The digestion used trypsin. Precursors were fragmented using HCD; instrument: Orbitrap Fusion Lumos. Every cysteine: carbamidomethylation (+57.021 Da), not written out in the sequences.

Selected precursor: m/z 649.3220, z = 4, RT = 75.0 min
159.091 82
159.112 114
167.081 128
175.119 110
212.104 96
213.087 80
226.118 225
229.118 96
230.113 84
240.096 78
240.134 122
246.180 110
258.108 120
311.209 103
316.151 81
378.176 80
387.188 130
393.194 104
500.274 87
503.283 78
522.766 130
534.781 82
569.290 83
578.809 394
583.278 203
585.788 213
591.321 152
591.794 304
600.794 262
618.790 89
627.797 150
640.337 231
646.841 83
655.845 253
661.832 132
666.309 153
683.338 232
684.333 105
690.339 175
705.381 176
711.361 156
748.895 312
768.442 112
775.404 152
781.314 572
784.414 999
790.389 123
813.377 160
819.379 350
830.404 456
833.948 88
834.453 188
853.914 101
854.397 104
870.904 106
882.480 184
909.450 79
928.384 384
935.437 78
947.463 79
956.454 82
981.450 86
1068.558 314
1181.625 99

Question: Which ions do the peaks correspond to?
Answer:
| m/z | ion |
|---|---|
| 246.180 | y2 |
| 503.283 | y4 |
| 640.337 | y5 |
| 768.442 | y6 |
| 882.480 | y7 |
| 1068.558 | y8 |
| 534.781 | y8++ |
| 1181.625 | y9 |
| 591.321 | y9++ |
| 655.845 | y10++ |
| 705.381 | y11++ |
| 748.895 | y12++ |
| 784.414 | y13++ |
| 833.948 | y14++ |
| 781.314 | b6 |
| 928.384 | b7 |
| 646.841 | y10-H2O++ |
| 775.404 | y13-H2O++ |
| 311.209 | b3-H3PO4 |
| 569.290 | b5-H3PO4 |
| 683.338 | b6-H3PO4 |
| 830.404 | b7-H3PO4 |
| 229.118 | int. VE |
| 230.113 | int. QE-CO |
| 240.096 | int. QE-H2O |
| 258.108 | int. QE |
| 316.151 | int. SVE |
| 387.188 | int. KEE |
| 500.274 | int. LKEE |
| 159.091 | imm(W) |

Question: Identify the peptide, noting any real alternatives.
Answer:
1. S[+79.9663]LKEENFVASVELWNKHQEVK 99%

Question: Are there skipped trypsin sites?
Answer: 2 found, after K3 and K16.

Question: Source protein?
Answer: MAP kinase-activating death domain protein (Madd, Q80U28), residues 1109 to 1129.